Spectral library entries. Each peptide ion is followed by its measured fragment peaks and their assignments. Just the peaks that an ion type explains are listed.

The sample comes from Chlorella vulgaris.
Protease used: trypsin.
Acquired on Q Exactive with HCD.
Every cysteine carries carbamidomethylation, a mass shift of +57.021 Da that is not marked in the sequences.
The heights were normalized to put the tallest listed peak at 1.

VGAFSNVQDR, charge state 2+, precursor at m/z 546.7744
mz 101.0712 intens 0.264 imm(Q)
mz 120.0809 intens 0.611 imm(F)
mz 129.0658 intens 0.140 int(GA)
mz 129.1023 intens 1.000 a2
mz 157.0970 intens 0.471 b2
mz 158.0922 intens 0.157 y1-17
mz 175.1191 intens 0.511 y1
mz 228.1344 intens 0.203 b3
mz 418.2061 intens 0.123 y3
mz 576.2714 intens 0.152 b6
mz 631.3181 intens 0.141 y5
mz 718.3498 intens 0.466 y6
mz 865.4191 intens 0.220 y7
mz 993.4668 intens 0.324 y9
Reliability: 99%

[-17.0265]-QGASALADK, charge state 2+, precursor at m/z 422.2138
mz 101.0712 intens 0.154 imm(Q)
mz 129.1023 intens 1.000 y1-18
mz 130.0862 intens 0.202 y1-17
mz 131.0815 intens 0.220 int(AS-28)
mz 141.0656 intens 0.199 a2
mz 147.1127 intens 0.458 y1
mz 157.1332 intens 0.090 int(AL-28)
mz 159.0764 intens 0.130 int(AS)
mz 169.0606 intens 0.105 b2
mz 185.1286 intens 0.092 int(AL)
mz 212.1027 intens 0.142 a3
mz 240.0974 intens 0.093 b3
mz 262.1395 intens 0.414 y2
mz 272.1604 intens 0.085 int(SAL)
mz 299.1346 intens 0.084 a4
mz 309.1189 intens 0.410 b4-18
mz 327.1297 intens 0.140 b4
mz 333.1766 intens 0.479 y3
mz 380.1555 intens 0.217 b5-18
mz 446.2603 intens 0.397 y4
mz 517.2979 intens 0.295 y5
mz 604.3300 intens 0.226 y6
Reliability: 99%